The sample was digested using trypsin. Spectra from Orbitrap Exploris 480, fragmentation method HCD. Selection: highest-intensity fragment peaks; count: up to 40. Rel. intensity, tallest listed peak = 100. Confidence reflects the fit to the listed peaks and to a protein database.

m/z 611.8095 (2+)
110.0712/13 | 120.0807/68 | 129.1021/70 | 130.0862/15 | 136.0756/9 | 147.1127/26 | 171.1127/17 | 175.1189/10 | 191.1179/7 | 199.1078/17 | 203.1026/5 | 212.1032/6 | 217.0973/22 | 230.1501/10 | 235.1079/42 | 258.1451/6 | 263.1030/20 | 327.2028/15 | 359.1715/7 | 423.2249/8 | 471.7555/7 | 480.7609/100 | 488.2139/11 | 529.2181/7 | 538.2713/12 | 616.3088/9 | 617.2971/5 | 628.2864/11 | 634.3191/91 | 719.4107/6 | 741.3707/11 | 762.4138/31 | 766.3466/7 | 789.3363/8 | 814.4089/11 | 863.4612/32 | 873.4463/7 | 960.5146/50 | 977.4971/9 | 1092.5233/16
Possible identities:
  FDPTKPNFEK 99%
Modifications: none; Chemical formula: C57H83N13O17; Calculated monoisotopic mass: 1221.6030 Da; Precursor error: +1.2 ppm; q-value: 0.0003; Observed mass: 1221.604 Da; Order taken from the database: P6-N7, F8-E9
Assignments: immonium F at 120.0807, y1-H2O at 129.1021, y1-NH3 at 130.0862, y1 at 147.1127, internal PT-CO at 171.1127, internal PT at 199.1078, internal PN at 212.1032, internal TK at 230.1501, a2 at 235.1079, y2-H2O at 258.1451, b2 at 263.1030, internal PTK at 327.2028, internal PNF at 359.1715, y3 at 423.2249, y8-H2O++ at 471.7555, y8++ at 480.7609, internal PNFE at 488.2139, y9++ at 538.2713, y5-H2O at 616.3088, y5-NH3 at 617.2971, y5 at 634.3191, y6 at 762.4138, y7 at 863.4612, y8 at 960.5146